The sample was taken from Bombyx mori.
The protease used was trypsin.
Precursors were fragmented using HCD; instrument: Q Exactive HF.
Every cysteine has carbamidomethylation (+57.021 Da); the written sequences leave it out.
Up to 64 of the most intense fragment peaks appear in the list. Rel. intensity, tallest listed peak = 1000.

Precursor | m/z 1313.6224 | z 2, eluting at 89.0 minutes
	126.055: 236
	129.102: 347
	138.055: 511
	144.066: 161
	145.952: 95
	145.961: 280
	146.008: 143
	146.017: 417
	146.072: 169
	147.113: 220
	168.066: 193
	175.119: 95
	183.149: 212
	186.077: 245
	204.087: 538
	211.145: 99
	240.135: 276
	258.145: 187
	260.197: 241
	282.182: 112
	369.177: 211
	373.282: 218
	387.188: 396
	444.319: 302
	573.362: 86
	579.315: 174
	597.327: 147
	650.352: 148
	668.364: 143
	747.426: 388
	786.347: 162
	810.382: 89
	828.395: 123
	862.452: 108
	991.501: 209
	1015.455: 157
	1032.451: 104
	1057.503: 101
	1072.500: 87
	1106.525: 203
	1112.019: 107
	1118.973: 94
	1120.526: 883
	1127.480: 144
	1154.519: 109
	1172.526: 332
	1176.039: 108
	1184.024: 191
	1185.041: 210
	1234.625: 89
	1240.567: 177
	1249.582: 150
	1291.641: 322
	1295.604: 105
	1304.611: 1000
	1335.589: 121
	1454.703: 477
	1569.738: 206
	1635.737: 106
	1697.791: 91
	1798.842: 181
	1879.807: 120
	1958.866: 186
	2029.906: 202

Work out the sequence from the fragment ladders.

The neutral mass calculated from the precursor m/z 1313.6224 and charge 2+ is 2625.230 Da.

y series, read from the C-terminus, starting from water plus a proton (19.018):
y1 147.113: +128.095 = K
y2 260.197: +113.084 = L/I
y3 373.282: +113.085 = L/I
y4 444.319: +71.037 = A
y5 573.362: +129.043 = E
y7 747.426: +174.064 = tentatively S + S
y8 862.452: +115.026 = D
y9 991.501: +129.049 = E
y10 1106.525: +115.024 = D
y11 1234.625: +128.100 = K
y12 1291.641: +57.016 = G
y13 1454.703: +163.062 = Y
y14 1569.738: +115.035 = D
y15 1697.791: +128.053 = Q
y16 1798.842: +101.051 = T
y17 1958.866: +160.024 = C(+57.02)
y18 2029.906: +71.040 = A
Going from the last y ion to the whole peptide (MH+): 596.33 = unidentified residues

b series (read from the N-terminus; start 1.007, a proton):
b2 258.145: +257.138 = possibly E + K, or R + T
b3 387.188: +129.043 = E
b5 597.327: +210.139 = possibly L/I + P
b6 668.364: +71.037 = A
b7 828.395: +160.031 = C(+57.02)
b9 1057.503: +229.108 = possibly Q + T
b10 1172.526: +115.023 = D
b11 1335.589: +163.063 = Y
b ion 1635.737: +300.148 = unidentified residues
b ion 1879.807: +244.070 = possibly D + E, or M(+15.99) + P

So far the sequence reads <gap 257.138>E<gap 210.139>ACTQDYGKDED<gap 174.064>EALLK, with masses in place of the unread parts. Leu and Ile weigh the same, so both are written L.

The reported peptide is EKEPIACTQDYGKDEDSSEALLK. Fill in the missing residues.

Gap 257.138 -> EK (257.138)
Gap 210.139 -> PI (210.137)
Gap 174.064 -> SS (174.064)
Its calculated mass is 2625.212 Da, and the precursor gives 2625.230.

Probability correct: 0.99
Assigned peaks: 129.102 is y1-H2O+, 147.113 is y1+, 183.149 is internal-PI-CO, 211.145 is internal-PI, 240.135 is b2-H2O+, 258.145 is b2+, 260.197 is y2+, 282.182 is internal-PIA, 369.177 is b3-H2O+, 373.282 is y3+, 387.188 is b3+, 444.319 is y4+, 573.362 is y5+, 579.315 is b5-H2O+, 597.327 is b5+, 650.352 is b6-H2O+, 668.364 is b6+, 747.426 is y7+, 810.382 is b7-H2O+, 828.395 is b7+, 862.452 is y8+, 991.501 is y9+, 1015.455 is y18++, 1057.503 is b9+, 1106.525 is y10+, 1112.019 is y20-NH3++, 1118.973 is b20-NH3++, 1120.526 is y20++, 1127.480 is b20++, 1154.519 is b10-H2O+, 1172.526 is b10+, 1176.039 is y21-H2O++, 1184.024 is b21++, 1185.041 is y21++, 1234.625 is y11+, 1240.567 is b22++, 1291.641 is y12+, 1304.611 is parent-H2O++, 1335.589 is b11+, 1454.703 is y13+, 1569.738 is y14+, 1635.737 is b14+, 1697.791 is y15+, 1798.842 is y16+, 1879.807 is b16+, 1958.866 is y17+, 2029.906 is y18+